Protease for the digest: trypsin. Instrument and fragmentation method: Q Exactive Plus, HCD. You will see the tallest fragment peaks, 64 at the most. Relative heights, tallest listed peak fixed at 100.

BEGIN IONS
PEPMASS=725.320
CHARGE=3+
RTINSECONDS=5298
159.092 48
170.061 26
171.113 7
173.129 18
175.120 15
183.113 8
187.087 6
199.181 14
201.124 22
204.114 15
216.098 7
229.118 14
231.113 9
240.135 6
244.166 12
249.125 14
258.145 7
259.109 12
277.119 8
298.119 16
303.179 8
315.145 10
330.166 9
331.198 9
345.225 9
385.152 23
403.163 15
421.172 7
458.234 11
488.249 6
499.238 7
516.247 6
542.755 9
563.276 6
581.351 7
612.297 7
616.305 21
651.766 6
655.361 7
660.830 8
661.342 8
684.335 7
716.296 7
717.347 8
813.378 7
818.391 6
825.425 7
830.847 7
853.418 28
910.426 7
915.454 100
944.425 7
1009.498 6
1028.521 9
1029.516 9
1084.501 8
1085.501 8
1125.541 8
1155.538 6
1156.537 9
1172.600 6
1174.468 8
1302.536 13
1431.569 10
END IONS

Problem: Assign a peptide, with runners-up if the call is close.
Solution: WQTVEVEGADDMESEHSPK
Reliability: 99%

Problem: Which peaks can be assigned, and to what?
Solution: 159.092 Imm-W, 298.119 b2-NH3, 1302.536 y12, 244.166 y2, 315.145 b2, 1431.569 y13, 331.198 y3, 330.166 int. TVE, 1174.468 y10, 716.296 y13++, 813.378 y7, 944.425 y8, 684.335 y6, 651.766 y12++

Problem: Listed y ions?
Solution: y2, y3, y6, y7, y8, y10, y12 and y13.

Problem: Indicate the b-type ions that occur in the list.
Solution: b2.

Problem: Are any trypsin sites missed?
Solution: None were missed.

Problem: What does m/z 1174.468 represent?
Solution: That's y10 at m/z 1174.468, in other words the last 10 residues (DDMESEHSPK), charge 1+.